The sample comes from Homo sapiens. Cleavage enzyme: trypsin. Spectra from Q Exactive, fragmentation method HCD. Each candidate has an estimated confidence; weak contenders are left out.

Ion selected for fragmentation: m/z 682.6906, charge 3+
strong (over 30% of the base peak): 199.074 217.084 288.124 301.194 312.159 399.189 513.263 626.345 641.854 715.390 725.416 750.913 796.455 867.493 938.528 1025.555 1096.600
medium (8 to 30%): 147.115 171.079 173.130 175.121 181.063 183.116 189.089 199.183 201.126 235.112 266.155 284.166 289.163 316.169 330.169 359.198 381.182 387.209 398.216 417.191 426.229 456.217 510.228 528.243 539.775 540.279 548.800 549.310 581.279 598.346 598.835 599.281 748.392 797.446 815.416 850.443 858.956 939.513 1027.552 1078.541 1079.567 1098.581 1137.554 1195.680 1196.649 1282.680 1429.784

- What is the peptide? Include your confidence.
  {"ESLSEAFSVASAAAVLSHNR": "99%"}

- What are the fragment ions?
  * 173.130 = SL-CO internal
* 175.121 = y1
* 183.116 = SL-H2O internal
* 189.089 = a2
* 199.074 = b2-H2O
* 201.126 = SL internal
* 217.084 = b2
* 235.112 = FS internal
* 288.124 = SEA internal
* 289.163 = y2
* 312.159 = b3-H2O
* 330.169 = b3
* 399.189 = b4-H2O
* 426.229 = y3
* 513.263 = y4
* 528.243 = b5-H2O
* 540.279 = y11-NH3²⁺
* 548.800 = y11²⁺
* 598.346 = y12²⁺
* 599.281 = b6-H2O
* 626.345 = y5
* 641.854 = y13²⁺
* 715.390 = y14²⁺
* 725.416 = y6
* 750.913 = y15²⁺
* 796.455 = y7
* 815.416 = y16²⁺
* 850.443 = y17-NH3²⁺
* 858.956 = y17²⁺
* 867.493 = y8
* 938.528 = y9
* 1025.555 = y10
* 1079.567 = y11-NH3
* 1096.600 = y11
* 1195.680 = y12
* 1282.680 = y13
* 1429.784 = y14